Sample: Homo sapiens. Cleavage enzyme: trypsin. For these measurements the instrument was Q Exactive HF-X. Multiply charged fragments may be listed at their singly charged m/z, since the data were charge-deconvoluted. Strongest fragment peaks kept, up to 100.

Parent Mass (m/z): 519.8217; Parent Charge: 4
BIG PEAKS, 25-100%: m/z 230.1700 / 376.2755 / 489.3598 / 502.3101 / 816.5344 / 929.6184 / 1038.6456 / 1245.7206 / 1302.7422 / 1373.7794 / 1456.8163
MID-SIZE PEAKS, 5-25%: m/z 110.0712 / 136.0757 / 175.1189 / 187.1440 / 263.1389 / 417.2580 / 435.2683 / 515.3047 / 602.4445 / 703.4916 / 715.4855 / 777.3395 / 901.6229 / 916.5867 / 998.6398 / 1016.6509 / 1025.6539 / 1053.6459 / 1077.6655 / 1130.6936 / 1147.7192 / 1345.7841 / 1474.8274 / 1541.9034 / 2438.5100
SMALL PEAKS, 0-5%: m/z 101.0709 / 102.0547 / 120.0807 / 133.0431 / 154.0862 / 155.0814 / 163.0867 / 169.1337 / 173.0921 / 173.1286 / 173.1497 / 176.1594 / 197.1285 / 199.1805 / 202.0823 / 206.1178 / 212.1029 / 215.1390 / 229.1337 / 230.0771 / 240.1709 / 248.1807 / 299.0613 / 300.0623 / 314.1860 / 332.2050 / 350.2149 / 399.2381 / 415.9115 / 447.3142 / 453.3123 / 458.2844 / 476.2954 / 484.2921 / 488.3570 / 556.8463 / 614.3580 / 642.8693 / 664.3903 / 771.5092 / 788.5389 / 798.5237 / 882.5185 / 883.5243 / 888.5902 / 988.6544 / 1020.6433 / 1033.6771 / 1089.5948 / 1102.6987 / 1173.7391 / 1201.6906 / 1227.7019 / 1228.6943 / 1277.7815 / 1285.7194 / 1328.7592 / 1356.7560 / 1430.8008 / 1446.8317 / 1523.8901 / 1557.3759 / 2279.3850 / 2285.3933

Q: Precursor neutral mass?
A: Using (m/z − 1.00728) × 4, the mass is 2075.258 Da.

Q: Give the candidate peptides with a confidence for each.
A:
* [+229.1629]-GK[+229.1629]ATISNDGATILK[+229.1629] (firm)

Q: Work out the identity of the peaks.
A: int. AT-H2O at 155.0814, int. AT at 173.0921, int. TI-CO at 187.1440, int. TI-H2O at 197.1285, int. SN at 202.0823, int. TI at 215.1390, int. ND at 230.0771, intact tag at 230.1700, y1 at 376.2755, y2 at 489.3598, b7-H2O++ at 556.8463, y3 at 602.4445, b8-H2O++ at 614.3580, b9-H2O++ at 642.8693, y4 at 703.4916, b3 at 715.4855, a4 at 788.5389, b4-H2O at 798.5237, b4 at 816.5344, a5 at 901.6229, b5 at 929.6184, a6 at 988.6544, b6-H2O at 998.6398, b6 at 1016.6509, a7 at 1102.6987, b7 at 1130.6936, b8-H2O at 1227.7019, b8-NH3 at 1228.6943, b8 at 1245.7206, b9-NH3 at 1285.7194, b9 at 1302.7422, a10 at 1345.7841, b10-NH3 at 1356.7560, b10 at 1373.7794, a11 at 1446.8317, b11-H2O at 1456.8163, b11 at 1474.8274